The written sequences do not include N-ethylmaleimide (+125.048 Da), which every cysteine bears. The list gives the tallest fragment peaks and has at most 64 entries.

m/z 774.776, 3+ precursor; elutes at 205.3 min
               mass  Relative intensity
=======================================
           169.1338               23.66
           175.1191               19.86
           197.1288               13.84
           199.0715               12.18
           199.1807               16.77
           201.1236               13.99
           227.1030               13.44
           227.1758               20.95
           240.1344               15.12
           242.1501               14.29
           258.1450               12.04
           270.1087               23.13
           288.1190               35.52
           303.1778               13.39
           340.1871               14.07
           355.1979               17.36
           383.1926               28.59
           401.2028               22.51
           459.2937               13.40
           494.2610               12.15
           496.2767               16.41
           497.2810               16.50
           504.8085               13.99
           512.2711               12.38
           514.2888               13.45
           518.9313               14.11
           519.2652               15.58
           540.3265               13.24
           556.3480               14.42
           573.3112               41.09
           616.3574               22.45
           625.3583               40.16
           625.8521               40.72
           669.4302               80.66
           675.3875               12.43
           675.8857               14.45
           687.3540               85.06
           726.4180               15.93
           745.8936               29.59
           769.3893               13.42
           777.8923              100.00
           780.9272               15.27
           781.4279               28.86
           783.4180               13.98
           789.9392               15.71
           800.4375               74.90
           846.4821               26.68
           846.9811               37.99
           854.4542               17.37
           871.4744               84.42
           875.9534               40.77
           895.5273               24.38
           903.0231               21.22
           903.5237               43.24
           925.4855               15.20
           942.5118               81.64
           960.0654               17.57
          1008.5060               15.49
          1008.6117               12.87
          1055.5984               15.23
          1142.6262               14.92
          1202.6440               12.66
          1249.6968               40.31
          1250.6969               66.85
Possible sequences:
  KQSVLIPELATSLAALNGNVQR (secure)
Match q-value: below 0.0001 | Protein's organism: Drosophila melanogaster | Neutral mass: 2321.306 Da | Order not fixed by the main ion series: K1-L5, P7-E8, G18-V20
Fragment annotation: {"y1 +R": 175.1191, "y2 +Q": 303.1778, "y5 +GNV": 573.3112, "y6 +N": 687.3540, "y7 +L": 800.4375, "y8 +A": 871.4744, "y9 +A": 942.5118, "y10 +L": 1055.5984, "y11 +S": 1142.6262, "b5": 556.3480, "b6 +I": 669.4302, "b8 +PE": 895.5273, "b9 +L": 1008.6117, "b9 2+": 504.8085, "b10 2+ +A": 540.3265, "y7-NH3": 783.4180, "y8-NH3": 854.4542, "y9-NH3": 925.4855, "b2-NH3": 240.1344, "b12-NH3": 1250.6969, "b12-H2O 2+": 625.3583, "b12-NH3 2+": 625.8521, "int LI-CO": 199.1807, "int SL": 201.1236, "int PE": 227.1030, "int LI": 227.1758, "int IPE": 340.1871, "int PELAT": 512.2711}

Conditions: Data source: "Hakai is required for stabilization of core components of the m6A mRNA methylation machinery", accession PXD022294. Organism(s): Drosophila melanogaster. Sample conditions: strain: S2R+; material: cells; genotype: control knockdown (lacZ dsRNA). Protease for the digest: trypsin. Fragment spectra were generated by HCD and measured on Q Exactive Plus.